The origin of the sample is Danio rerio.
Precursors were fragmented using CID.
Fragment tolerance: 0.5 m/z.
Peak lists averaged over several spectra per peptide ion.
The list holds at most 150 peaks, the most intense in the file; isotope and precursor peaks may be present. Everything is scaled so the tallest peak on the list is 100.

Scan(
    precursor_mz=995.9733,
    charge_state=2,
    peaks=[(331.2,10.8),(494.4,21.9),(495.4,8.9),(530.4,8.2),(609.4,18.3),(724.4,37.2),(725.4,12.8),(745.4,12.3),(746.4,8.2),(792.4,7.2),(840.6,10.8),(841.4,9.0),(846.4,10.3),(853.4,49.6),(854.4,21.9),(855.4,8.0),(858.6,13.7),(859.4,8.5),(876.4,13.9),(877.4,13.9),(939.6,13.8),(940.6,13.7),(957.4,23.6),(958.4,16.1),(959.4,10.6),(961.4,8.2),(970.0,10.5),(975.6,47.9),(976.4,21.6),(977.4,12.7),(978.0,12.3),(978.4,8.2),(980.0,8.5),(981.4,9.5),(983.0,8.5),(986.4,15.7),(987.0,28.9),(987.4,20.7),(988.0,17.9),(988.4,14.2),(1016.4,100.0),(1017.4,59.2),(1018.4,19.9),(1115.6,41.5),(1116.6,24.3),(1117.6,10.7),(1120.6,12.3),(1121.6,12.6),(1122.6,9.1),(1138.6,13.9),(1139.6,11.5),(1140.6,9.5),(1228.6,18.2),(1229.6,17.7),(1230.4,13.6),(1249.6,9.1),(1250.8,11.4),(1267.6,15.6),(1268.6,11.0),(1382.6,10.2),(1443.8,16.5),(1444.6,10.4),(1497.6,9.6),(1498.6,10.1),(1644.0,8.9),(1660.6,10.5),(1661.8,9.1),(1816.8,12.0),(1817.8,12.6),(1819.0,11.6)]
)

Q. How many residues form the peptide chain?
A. The peptide is 17 residues long.

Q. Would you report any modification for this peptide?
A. No, nothing to report.

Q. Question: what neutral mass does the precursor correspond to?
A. 1989.932 Da, found by subtracting 1.00728 from the m/z and multiplying the difference by 2.

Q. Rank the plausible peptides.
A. GLETFSQLVYEDDYGVR - confident

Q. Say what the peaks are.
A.
- 331.2: y3
- 494.4: y4
- 609.4: y5
- 724.4: y6
- 853.4: y7
- 1016.4: y8
- 1115.6: y9
- 1228.6: y10
- 1443.8: y12
- 846.4: y14²⁺
- 876.4: b8
- 975.6: b9
- 1138.6: b10
- 1267.6: b11
- 1382.6: b12
- 1497.6: b13
- 1660.6: b14
- 1816.8: b16
- 530.4: b5-H2O
- 745.4: b7-H2O
- 858.6: b8-H2O
- 1120.6: b10-H2O
- 1121.6: b10-NH3
- 1249.6: b11-H2O
- 987.0: precursor-H2O²⁺
- 495.4: y4+i
- 725.4: y6+i
- 854.4: y7+i
- 859.4: b8-H2O+i
- 976.4: b9+i
- 1017.4: y8+i
- 1116.6: y9+i
- 1122.6: b10-NH3+i
- 1139.6: b10+i
- 1229.6: y10+i
- 1268.6: b11+i
- 1498.6: b13+i
- 1817.8: b16+i

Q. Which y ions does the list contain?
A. y3, y4, y5, y6, y7, y8, y9, y10, y12 and y14.